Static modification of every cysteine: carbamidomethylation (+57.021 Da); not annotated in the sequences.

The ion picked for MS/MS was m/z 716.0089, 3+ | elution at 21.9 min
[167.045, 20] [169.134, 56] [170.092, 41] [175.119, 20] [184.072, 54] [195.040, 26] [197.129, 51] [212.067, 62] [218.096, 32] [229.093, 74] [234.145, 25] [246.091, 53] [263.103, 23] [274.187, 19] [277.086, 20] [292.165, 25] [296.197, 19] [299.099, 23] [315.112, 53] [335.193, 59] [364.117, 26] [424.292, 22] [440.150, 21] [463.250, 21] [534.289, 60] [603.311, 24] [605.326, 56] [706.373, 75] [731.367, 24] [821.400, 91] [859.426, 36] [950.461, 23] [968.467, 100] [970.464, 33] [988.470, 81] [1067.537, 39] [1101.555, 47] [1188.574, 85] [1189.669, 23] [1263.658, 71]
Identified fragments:
234.145,y2 +SK
335.193,y3 +T
463.250,y4 +Q
534.289,y5 +A
605.326,y6 +A
706.373,y7 +T
821.400,y8 +D
968.467,y9 +F
1067.537,y10 +V
1263.658,y12 +PV
229.093,b2 +NN
950.461,y9-H2O
212.067,b2-NH3
299.099,b3-NH3
169.134,internal-PV-CO
197.129,internal-PV
263.103,internal-FD
277.086,internal-M[+15.9949]E
292.165,internal-YK
296.197,internal-PVV
364.117,internal-SM[+15.9949]E
424.292,internal-KPVV
440.150,internal-M[+15.9949]EY
Rank 1: NNSM[+15.9949]EYKPVVFDTAAQTSK
Est. probability: 99%
Not ruled out: none in contention
Molecular formula: C92H144N24O33S
Theoretical neutral mass: 2145.0048 Da
Precursor error: +0.0 ppm
Share of listed intensity explained: 61%
Backbone bonds with an ion: 11 of 18
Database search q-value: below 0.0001
Protein match: General L-amino acid-binding periplasmic protein (aapJ, B6EHS9)
Measured neutral mass: 2145.005 Da

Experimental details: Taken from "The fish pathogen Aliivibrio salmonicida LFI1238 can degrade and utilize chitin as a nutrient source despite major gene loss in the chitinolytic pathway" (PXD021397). Source organism: Aliivibrio salmonicida LFI1238. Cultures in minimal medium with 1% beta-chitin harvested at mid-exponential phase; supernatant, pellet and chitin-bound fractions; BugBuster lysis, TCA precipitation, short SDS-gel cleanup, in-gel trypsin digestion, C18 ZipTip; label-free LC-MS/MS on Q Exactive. Sample details: strain: LFI1238; medium: minimal medium with 1% beta-chitin as sole carbon source; time: mid-exponential phase. enzyme=trypsin. Setup: Q Exactive, HCD.